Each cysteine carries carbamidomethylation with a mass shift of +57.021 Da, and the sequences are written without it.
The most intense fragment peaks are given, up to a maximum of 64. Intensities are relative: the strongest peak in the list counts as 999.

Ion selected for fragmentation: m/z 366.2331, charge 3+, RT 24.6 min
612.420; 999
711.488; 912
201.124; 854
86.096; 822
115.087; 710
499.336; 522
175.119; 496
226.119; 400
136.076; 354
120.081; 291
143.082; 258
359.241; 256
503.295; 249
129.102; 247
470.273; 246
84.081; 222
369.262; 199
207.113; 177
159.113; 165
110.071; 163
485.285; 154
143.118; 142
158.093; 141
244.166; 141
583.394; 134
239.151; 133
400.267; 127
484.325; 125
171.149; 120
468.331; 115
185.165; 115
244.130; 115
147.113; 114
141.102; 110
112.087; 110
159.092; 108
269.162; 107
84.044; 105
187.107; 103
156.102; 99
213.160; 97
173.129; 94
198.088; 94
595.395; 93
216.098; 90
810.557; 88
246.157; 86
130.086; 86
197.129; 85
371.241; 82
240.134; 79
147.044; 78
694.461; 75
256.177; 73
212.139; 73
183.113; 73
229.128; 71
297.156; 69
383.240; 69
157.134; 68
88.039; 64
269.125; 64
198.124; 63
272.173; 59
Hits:
1. AAGSVVLVRPK, probability 0.99
Chemical formula: C49H89N15O13
Mass error: +0.9 ppm
Cleavages seen: 8 of 10
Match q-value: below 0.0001
Observed mass: 1095.677 Da
Order not fixed by the main ion series: G3-S4
Assigned peaks: y1 147.113 | y2 244.166 | y3 400.267 | y4 499.336 | y5 612.420 | y6 711.488 | y7 810.557 | b2 143.082 | y1-H2O 129.102 | y1-NH3 130.086 | y3-NH3 383.240 | y5-NH3 595.395 | y6-NH3 694.461 | b4-H2O 269.125 | a2 115.087 | int(AGS-H2O) 198.088 | int(AGS) 216.098 | int(GSV-H2O) 226.119 | int(GSV) 244.130 | int(LVR) 369.262 | int(VLVR) 468.331 | K-NH3 immonium 84.081 | L/I immonium 86.096 | R-NH3 immonium 112.087

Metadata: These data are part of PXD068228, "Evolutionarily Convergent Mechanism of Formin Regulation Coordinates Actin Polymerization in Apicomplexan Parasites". Source species: Toxoplasma gondii ME49. The sample: strain: ME49; extract: in-gel tryptic digest. Proteolysis: trypsin. Instrument: Orbitrap Eclipse.